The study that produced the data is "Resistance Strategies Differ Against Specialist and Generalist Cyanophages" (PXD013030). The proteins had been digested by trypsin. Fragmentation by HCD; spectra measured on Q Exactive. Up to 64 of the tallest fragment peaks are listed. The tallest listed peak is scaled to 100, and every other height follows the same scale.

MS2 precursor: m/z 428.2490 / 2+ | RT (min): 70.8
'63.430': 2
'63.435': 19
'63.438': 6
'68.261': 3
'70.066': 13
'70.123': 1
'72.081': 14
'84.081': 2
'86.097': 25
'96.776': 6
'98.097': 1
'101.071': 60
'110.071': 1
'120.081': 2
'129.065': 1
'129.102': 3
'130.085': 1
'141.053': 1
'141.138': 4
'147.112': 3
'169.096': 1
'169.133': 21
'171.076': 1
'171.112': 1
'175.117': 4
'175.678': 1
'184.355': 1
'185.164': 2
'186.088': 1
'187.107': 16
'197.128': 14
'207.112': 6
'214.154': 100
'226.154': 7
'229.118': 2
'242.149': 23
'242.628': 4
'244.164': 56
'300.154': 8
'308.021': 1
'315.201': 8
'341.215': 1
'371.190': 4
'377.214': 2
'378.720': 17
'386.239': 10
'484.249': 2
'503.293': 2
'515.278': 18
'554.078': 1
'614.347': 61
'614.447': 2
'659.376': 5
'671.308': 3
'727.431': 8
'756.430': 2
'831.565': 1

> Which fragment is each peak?
147.112 (y1+ +K) | 244.164 (y2+ +P) | 315.201 (y3+ +A) | 386.239 (y4+ +A) | 515.278 (y5+ +E) | 614.347 (y6+ +V) | 727.431 (y7+ +L) | 129.065 (b1+ +(cam)-A) | 242.149 (b2+ +L) | 341.215 (b3+ +V) | 129.102 (y1-H2O+) | 130.085 (y1-NH3+) | 226.154 (y2-H2O+) | 101.071 (a1+) | 214.154 (a2+) | 169.096 (internal AP) | 229.118 (internal VE) | 300.154 (internal VEA) | 371.190 (internal VEAA) | 70.066 (immonium P) | 72.081 (immonium V) | 84.081 (immonium K-NH3) | 86.097 (immonium L/I)

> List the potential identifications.
#1 (cam)-ALVEAAPK (85%)
#2 anything else (15%)

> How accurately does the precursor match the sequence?
The theoretical value, m/z 428.2504, yields a relative error of -3.2 ppm.

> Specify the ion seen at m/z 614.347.
That's y6+ at m/z 614.347, in other words the last 6 residues (VEAAPK), charge 1+.

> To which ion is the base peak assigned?
That peak, m/z 214.154, is a2+: the first 2 residues (AL), charge 1+, minus CO.

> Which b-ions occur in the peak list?
b1, b2 and b3.